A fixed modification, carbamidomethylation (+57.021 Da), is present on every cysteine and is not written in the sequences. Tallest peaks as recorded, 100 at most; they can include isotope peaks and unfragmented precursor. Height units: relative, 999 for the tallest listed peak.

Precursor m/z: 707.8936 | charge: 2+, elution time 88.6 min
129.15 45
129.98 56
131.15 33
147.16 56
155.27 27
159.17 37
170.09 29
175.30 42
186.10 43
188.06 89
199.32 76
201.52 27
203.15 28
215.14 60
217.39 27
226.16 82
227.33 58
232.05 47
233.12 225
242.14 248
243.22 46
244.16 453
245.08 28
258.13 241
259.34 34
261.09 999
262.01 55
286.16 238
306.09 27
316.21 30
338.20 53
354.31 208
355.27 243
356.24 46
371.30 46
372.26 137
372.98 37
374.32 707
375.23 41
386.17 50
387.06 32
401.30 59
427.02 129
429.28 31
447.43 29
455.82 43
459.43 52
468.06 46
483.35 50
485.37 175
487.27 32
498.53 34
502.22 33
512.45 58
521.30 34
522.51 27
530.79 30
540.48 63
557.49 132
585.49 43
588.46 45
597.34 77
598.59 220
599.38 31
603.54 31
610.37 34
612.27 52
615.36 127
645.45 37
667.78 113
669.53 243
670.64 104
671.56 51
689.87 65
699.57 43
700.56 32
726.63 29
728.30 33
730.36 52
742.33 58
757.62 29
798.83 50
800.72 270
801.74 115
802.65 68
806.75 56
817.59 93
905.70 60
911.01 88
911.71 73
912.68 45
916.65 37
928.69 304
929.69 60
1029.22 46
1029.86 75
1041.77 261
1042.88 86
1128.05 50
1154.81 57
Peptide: MEILQMALLQPK
Posterior probability: 0.99
Modifications: none
Formula: C63H111N15O17S2
Theoretical neutral mass: 1413.7724 Da
Error: +0.2 ppm
Matched intensity: 56%
Protein match: Fe-S cluster assembly ATPase SufC (sufC, A0A1S1P444)
Position in protein: 154-165
Protein's organism: Methylorubrum extorquens
Neutral mass: 1413.773 Da
Residues whose order the peaks leave open: M1-E2
Ion assignments: 147.16 (y1), 226.16 (y2-H2O), 233.12 (a2), 244.16 (y2), 261.09 (b2), 354.31 (y3-H2O), 355.27 (y3-NH3), 372.26 (y3), 374.32 (b3), 375.23 (b3 isotope), 459.43 (a4), 485.37 (y4), 487.27 (b4), 597.34 (b5-H2O), 598.59 (y5), 615.36 (b5), 669.53 (y6), 670.64 (y6 isotope), 800.72 (y7), 801.74 (y7 isotope), 817.59 (b7), 928.69 (y8), 929.69 (y8 isotope), 1041.77 (y9), 1042.88 (y9 isotope)

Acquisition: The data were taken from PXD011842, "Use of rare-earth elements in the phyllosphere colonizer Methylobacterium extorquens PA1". The sample material stems from Methylorubrum extorquens PA1. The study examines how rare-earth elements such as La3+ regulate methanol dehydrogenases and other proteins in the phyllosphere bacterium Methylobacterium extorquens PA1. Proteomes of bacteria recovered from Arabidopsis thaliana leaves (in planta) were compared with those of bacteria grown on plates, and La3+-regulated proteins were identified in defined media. Recorded for this sample: strain: PA1; material: bacterial cells. enzyme=trypsin. Instrument = Orbitrap Fusion; fragmentation = HCD. The fragment scans are low resolution (about ±0.5 m/z).